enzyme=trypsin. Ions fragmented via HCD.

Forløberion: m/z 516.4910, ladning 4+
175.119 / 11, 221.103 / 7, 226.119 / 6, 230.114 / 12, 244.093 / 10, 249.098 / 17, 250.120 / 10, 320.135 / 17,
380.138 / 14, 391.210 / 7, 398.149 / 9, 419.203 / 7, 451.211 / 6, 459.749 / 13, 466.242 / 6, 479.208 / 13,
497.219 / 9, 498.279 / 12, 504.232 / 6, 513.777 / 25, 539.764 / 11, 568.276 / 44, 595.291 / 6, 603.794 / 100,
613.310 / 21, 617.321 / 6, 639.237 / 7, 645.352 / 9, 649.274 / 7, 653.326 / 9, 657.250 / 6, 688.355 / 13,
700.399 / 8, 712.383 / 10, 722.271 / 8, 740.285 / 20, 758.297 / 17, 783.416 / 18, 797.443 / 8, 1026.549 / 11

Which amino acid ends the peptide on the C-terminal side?
Arginine, symbol R.

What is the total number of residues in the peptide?
A total of 18 residues.

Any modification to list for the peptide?
Yes, carbamidomethylation on C5 and carbamidomethylation on C10.

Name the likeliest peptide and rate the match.
EMHVC(cam)TVAGC(cam)NAAFPSRR (99%)

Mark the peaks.
175.119 -> y1; 380.138 -> b3-H2O; 398.149 -> b3; 459.749 -> y8++; 479.208 -> b4-H2O; 497.219 -> b4; 498.279 -> y4-NH3; 539.764 -> y9++; 568.276 -> y10++; 603.794 -> y11++; 639.237 -> b5-H2O; 645.352 -> y5-NH3; 653.326 -> y12++; 657.250 -> b5; 740.285 -> b6-H2O; 758.297 -> b6

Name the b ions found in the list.
b3, b4, b5 and b6.

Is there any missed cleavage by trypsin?
The enzyme failed to cut after R17, giving a count of 1.